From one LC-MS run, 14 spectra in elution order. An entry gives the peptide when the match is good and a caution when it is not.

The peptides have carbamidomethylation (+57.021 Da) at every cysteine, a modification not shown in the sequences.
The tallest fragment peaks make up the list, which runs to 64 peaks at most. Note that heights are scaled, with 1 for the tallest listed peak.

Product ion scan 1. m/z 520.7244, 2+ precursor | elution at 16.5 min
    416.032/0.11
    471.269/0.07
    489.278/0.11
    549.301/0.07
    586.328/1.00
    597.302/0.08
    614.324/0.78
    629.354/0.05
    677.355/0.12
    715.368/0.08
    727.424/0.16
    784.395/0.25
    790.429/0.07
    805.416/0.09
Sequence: SAS[Phospho]EPSLNR
Probability correct: 85%
Close rivals: S[Phospho]ASEPSLNR (confidence 10%)
Localization is not certain.
Chemical formula: C38H66N13O19P; Precursor neutral mass: 1039.434 Da
Peak labels under the best match:
y4: 489.278
y5: 586.328
y6: 715.368
y4-H2O: 471.269
y7-H3PO4: 784.395

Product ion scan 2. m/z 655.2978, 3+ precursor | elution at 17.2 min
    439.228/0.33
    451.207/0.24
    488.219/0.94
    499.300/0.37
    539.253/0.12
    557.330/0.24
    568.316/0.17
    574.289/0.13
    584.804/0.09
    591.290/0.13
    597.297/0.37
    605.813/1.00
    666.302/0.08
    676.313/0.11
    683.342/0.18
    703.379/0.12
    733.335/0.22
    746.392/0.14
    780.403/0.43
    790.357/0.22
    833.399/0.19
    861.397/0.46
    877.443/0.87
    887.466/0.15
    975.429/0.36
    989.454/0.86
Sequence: GAGAGHPGAGGAQPPDS[Phospho]PAGVR
Probability correct: 90%
Chemical formula: C78H123N28O30P; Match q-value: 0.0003; Precursor neutral mass: 1962.872 Da
Peak labels:
y5: 499.300
y6: 666.302
y9: 975.429
y9^2+: 488.219
b6: 451.207
b9: 676.313
b10: 733.335
b11: 790.357
b12: 861.397
b13: 989.454
y6-H3PO4: 568.316
y7-H3PO4: 683.342
y8-H3PO4: 780.403
y9-H3PO4: 877.443
y9-H3PO4^2+: 439.228
a12: 833.399

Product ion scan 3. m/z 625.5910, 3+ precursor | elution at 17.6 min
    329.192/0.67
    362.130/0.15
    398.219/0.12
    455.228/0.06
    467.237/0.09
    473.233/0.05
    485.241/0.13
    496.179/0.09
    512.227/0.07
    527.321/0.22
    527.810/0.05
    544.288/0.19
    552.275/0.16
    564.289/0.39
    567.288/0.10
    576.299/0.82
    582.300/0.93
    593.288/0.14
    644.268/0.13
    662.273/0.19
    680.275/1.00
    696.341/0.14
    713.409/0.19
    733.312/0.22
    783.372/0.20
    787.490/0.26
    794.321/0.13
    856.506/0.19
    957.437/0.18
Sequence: METVSNASSSSNPSS[Phospho]PGR
Probability correct: 90%
Close rivals: METVSNASSSSNPS[Phospho]SPGR (confidence 5%)
Localization is not certain.
Chemical formula: C69H116N23O34PS; Precursor neutral mass: 1873.751 Da
Peak labels under the best match:
y3: 329.192
y6: 680.275
y7: 794.321
b6: 662.273
b7: 733.312
y4-H3PO4: 398.219
y5-H3PO4: 485.241
y6-H3PO4: 582.300
y7-H3PO4: 696.341
y8-H3PO4: 783.372
y10-H3PO4: 957.437
b6-H2O: 644.268

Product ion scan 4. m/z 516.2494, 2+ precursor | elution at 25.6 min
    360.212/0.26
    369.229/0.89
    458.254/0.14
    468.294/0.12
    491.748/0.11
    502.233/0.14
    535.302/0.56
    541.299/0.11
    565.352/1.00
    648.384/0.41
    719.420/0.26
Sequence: [Acetyl]-ATAT[Phospho]PVPPR
Probability correct: 98%
Chemical formula: C42H71N12O16P; Precursor neutral mass: 1030.484 Da
Peak labels:
y3: 369.229
y4: 468.294
y5: 565.352
y6-H3PO4: 648.384
y7-H3PO4: 719.420
y7-H3PO4^2+: 360.212

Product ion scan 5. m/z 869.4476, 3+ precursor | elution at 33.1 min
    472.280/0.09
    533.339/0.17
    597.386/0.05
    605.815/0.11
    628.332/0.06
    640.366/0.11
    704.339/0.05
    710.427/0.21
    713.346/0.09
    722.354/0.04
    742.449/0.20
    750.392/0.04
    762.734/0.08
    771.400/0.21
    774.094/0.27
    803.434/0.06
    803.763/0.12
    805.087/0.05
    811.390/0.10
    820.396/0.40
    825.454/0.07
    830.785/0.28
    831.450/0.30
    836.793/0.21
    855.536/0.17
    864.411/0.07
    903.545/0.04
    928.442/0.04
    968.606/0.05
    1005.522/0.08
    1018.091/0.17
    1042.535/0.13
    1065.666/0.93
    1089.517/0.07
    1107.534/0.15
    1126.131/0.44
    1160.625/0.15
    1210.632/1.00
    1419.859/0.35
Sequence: TSS[Phospho]SETEEKKPEKPLILQSLGPK
Probability correct: 40%
Close rivals: T[Phospho]SSSETEEKKPEKPLILQSLGPK (confidence 30%); TS[Phospho]SSETEEKKPEKPLILQSLGPK (confidence 15%); TSSS[Phospho]ETEEKKPEKPLILQSLGPK (confidence 10%)
Localization is not certain.
Precursor neutral mass: 2605.321 Da
Peak labels under the best match:
y7: 742.449
y8: 855.536
y9: 968.606
y10: 1065.666
y10^2+: 533.339
y11^2+: 597.386
y13: 1419.859
y13^2+: 710.427
y18^2+: 1018.091
y20^2+: 1126.131
y21-H3PO4^2+: 1160.625
b10-H3PO4: 1089.517
b13-H3PO4^2+: 722.354
p-H3PO4^3+: 836.793

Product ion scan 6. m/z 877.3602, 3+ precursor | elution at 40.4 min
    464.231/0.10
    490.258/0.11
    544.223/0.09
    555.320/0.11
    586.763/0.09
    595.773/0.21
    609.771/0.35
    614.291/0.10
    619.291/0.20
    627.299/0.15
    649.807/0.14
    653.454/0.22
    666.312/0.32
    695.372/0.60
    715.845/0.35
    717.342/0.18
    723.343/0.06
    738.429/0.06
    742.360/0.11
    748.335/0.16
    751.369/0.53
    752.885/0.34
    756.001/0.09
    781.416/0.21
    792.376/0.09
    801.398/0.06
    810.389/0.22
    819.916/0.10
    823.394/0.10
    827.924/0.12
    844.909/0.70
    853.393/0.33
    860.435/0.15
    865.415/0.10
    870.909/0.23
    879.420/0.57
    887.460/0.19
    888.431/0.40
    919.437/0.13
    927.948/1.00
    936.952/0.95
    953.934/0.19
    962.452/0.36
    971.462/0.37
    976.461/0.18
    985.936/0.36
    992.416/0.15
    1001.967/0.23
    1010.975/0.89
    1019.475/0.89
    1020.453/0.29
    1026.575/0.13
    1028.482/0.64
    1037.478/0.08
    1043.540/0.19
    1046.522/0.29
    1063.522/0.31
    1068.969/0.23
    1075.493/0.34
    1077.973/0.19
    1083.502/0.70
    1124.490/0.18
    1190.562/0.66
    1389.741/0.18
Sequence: SYQNS[Phospho]PSS[Phospho]DDGIRPLPEYSTEK
Probability correct: 85%
Close rivals: other (confidence 15%)
Chemical formula: C105H162N28O47P2; Precursor neutral mass: 2629.059 Da
Peak labels:
y4: 464.231
y5: 627.299
y7: 853.393
y9: 1063.522
y12: 1389.741
y12^2+: 695.372
y13^2+: 752.885
y14^2+: 810.389
y17^2+: 985.936
y9-NH3: 1046.522
y14-H2O^2+: 801.398
y15-H3PO4^2+: 844.909
y16-H3PO4^2+: 888.431
y17-H3PO4^2+: 936.952
y18-H3PO4^2+: 1020.453

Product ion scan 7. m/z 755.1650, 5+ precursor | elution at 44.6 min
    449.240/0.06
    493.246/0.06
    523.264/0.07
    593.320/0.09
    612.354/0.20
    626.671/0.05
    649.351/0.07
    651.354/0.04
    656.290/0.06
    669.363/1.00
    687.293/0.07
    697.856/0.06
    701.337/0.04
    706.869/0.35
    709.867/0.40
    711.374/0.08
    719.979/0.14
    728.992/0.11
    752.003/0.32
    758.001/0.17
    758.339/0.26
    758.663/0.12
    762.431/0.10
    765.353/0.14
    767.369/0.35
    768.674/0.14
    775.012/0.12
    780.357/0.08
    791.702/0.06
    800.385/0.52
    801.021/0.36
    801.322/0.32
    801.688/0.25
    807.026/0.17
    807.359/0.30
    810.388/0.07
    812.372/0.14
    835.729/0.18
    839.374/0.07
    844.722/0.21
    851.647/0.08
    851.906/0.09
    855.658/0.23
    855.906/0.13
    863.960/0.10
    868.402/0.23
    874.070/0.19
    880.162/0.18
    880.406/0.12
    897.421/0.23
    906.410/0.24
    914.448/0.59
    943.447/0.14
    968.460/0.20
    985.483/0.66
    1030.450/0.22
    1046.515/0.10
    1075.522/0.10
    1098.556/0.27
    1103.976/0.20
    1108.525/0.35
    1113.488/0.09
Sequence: AAIPPPVYEEQDRPRS[Phospho]PTGPSNSFLANMGGTVAHK
Probability correct: 35%
Close rivals: AAIPPPVY[Phospho]EEQDRPRSPTGPSNSFLANMGGTVAHK (confidence 10%); AAIPPPVYEEQDRPRSPTGPS[Phospho]NSFLANMGGTVAHK (confidence 5%); other (confidence 50%)
Localization is not certain.
Precursor neutral mass: 3770.789 Da
Peak labels under the best match:
y6: 612.354
y7: 669.363
y9: 914.448
y10: 985.483
y10^2+: 493.246
y11: 1098.556
y15^2+: 767.369
y19^2+: 943.447
y7-H2O: 651.354
y9-NH3: 897.421
y10-NH3: 968.460

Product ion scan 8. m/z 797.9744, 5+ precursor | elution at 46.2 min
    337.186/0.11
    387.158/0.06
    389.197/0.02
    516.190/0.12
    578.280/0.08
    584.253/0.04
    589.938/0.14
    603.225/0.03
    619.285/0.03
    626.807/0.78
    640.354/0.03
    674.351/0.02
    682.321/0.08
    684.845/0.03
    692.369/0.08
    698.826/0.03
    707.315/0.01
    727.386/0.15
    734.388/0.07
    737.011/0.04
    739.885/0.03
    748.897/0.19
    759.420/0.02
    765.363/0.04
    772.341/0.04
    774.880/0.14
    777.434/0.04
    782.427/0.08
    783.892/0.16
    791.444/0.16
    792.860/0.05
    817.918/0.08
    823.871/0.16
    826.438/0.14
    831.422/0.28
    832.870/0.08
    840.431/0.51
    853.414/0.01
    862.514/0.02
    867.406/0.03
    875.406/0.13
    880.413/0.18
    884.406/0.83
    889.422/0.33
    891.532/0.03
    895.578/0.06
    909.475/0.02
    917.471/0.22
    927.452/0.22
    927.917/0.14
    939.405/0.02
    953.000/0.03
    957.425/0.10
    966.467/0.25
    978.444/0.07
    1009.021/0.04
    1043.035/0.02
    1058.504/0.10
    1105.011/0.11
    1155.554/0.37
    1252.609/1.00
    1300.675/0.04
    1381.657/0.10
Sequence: NS[Phospho]PVTKT[Phospho]PPRDLPTIPGVTSPSSDEPPMEASQSHLR
Probability correct: 75%
Close rivals: NSPVT[Phospho]KT[Phospho]PPRDLPTIPGVTSPSSDEPPMEASQSHLR (confidence 5%); other (confidence 20%)
Localization is not certain.
Precursor neutral mass: 3984.836 Da
Peak labels under the best match:
y5: 640.354
y6: 727.386
y8: 927.452
y9: 1058.504
y10: 1155.554
y10^2+: 578.280
y11: 1252.609
y11^2+: 626.807
y12: 1381.657
y16^2+: 884.406
y16^3+: 589.938
y17^2+: 927.917
y18^2+: 978.444
y21^2+: 1105.011
y21^3+: 737.011
b6: 707.315
b14^2+: 832.870
b15^2+: 889.422
b17^2+: 966.467
y12-H2O^2+: 682.321
y16-H2O^2+: 875.406
b12-H3PO4^2+: 684.845
b14-H3PO4^2+: 783.892
b14-H2O^2+: 823.871
b15-H3PO4^2+: 840.431
b15-H2O^2+: 880.413
b17-H3PO4^2+: 917.471
internal PSSDE: 516.190

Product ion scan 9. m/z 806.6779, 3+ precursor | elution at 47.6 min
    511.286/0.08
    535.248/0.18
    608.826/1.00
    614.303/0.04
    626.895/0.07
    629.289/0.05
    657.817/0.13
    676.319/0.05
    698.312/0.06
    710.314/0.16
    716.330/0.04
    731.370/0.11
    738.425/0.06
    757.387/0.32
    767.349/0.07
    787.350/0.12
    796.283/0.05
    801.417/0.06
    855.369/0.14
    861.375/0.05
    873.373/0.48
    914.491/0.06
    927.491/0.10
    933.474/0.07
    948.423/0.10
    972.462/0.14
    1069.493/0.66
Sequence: YSPTSPTYS[Phospho]PTSPVYTPTS[Phospho]PK
Probability correct: 20%
Close rivals: YSPTS[Phospho]PTYSPTSPVYTPTS[Phospho]PK (confidence 15%); YS[Phospho]PTSPTYSPTSPVYTPTS[Phospho]PK (confidence 15%); other (confidence 50%)
Localization is not certain.
Precursor neutral mass: 2417.012 Da
Peak labels under the best match:
y6: 710.314
y7: 873.373
y9: 1069.493
y9^2+: 535.248
y11^2+: 629.289
y5-H3PO4: 511.286
y7-H2O: 855.369
b7-H2O: 716.330

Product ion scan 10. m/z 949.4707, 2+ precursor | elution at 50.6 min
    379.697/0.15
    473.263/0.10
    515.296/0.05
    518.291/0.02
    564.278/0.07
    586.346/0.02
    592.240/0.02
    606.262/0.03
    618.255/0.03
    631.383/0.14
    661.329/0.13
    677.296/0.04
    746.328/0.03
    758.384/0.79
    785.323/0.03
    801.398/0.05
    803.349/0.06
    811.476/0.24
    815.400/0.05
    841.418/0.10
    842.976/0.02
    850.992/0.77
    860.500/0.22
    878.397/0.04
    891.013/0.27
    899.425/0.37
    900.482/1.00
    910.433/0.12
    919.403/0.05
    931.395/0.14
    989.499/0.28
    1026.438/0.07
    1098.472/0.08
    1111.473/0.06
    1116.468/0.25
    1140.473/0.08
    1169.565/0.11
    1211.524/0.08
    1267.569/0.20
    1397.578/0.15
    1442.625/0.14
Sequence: KFELLPT[Phospho]PPLS[Phospho]PSRR
Probability correct: 65%
Close rivals: KFELLPT[Phospho]PPLSPS[Phospho]RR (confidence 20%); other (confidence 15%)
Localization is not certain.
Precursor neutral mass: 1896.927 Da
Peak labels under the best match:
y4: 515.296
y8: 989.499
y10: 1267.569
b4: 518.291
b5: 631.383
y10-H3PO4: 1169.565
b7-H3PO4: 811.476
p-H3PO4^2+: 900.482

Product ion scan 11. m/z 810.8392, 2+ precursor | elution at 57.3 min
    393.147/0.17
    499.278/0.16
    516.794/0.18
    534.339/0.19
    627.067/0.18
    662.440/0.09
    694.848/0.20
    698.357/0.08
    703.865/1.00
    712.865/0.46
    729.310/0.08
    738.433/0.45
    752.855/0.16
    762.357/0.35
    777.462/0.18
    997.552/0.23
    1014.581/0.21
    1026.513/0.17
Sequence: [Gln->pyro-Glu]-QPS[Phospho]DS[Phospho]SVDKFVLR
Probability correct: 45%
Close rivals: [Gln->pyro-Glu]-QPS[Phospho]DSS[Phospho]VDKFVLR (confidence 40%)
Localization is not certain.
Precursor neutral mass: 1619.664 Da
Peak labels under the best match:
y4: 534.339
y5: 662.440
y6: 777.462
y9-H3PO4^2+: 516.794
b4-H3PO4: 393.147

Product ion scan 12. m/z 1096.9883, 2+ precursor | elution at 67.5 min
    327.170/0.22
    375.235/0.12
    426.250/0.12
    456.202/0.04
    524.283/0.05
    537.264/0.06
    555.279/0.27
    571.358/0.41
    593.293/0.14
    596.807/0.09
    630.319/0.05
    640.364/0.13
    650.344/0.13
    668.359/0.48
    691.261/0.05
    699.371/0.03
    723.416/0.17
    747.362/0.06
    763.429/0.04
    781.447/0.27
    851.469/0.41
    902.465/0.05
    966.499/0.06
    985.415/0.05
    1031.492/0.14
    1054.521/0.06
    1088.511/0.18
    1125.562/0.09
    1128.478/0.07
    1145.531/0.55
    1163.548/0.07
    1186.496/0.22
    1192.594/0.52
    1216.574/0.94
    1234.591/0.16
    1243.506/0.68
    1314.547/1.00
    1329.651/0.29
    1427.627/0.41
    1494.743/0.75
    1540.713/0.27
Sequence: S[Phospho]GSIVELIAGGGSSCS[Phospho]PVLSR
Probability correct: 55%
Close rivals: SGS[Phospho]IVELIAGGGSSCS[Phospho]PVLSR (confidence 40%)
Localization is not certain.
Precursor neutral mass: 2191.962 Da
Peak labels under the best match:
y3: 375.235
y5: 571.358
y8: 985.415
y11: 1186.496
y12: 1243.506
y13: 1314.547
y14: 1427.627
y15: 1540.713
y10-H3PO4: 1031.492
y11-H3PO4: 1088.511
y12-H3PO4: 1145.531
y13-H3PO4: 1216.574
y14-H3PO4: 1329.651
b4-H3PO4: 327.170
b6-H3PO4: 555.279
b7-H3PO4: 668.359
b8-H3PO4: 781.447

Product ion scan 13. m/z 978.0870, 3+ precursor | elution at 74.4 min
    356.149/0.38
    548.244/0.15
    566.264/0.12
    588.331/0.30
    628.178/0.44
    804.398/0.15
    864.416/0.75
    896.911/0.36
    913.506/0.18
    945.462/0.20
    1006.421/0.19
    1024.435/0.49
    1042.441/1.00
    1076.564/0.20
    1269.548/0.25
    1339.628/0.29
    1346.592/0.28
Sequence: ES[Phospho]EKQQDSQPEEVM[Oxidation]DVLEM[Oxidation]VENVK
Probability correct: 40%
Close rivals: ESEKQQDS[Phospho]QPEEVM[Oxidation]DVLEM[Oxidation]VENVK (confidence 20%); other (confidence 40%)
Localization is not certain.
Precursor neutral mass: 2931.239 Da
Peak labels under the best match:
y5: 588.331
y7: 864.416
y9: 1076.564
y15^2+: 896.911
b9-H3PO4: 1042.441

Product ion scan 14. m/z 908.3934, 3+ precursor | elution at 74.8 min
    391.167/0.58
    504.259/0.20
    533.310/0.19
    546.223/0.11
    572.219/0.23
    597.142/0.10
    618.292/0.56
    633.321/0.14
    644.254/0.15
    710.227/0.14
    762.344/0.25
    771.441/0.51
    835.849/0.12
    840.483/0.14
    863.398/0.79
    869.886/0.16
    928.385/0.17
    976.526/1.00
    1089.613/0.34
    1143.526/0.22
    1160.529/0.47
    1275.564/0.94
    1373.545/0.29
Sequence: LVGSGFPLPSS[Phospho]DLDDS[Phospho]LTEEIDEK
Probability correct: 50%
Close rivals: LVGSGFPLPS[Phospho]SDLDDS[Phospho]LTEEIDEK (confidence 35%); other (confidence 15%)
Localization is not certain.
Precursor neutral mass: 2722.158 Da
Peak labels under the best match:
y4: 504.259
y5: 633.321
y6: 762.344
y7: 863.398
y11: 1373.545
b8: 771.441
y10-H3PO4: 1160.529
y11-H3PO4: 1275.564
y14-H3PO4^2+: 835.849

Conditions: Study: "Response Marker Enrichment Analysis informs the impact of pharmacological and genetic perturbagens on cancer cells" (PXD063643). Taxon: Homo sapiens. Conditions of this sample: strain: P31/FUJ; material: acute myeloid leukaemia cell line cells; health: acute myeloid leukaemia; extract: phosphopeptide enrichment (TiO2). Protease: trypsin. Mass spectrometer used: Q Exactive.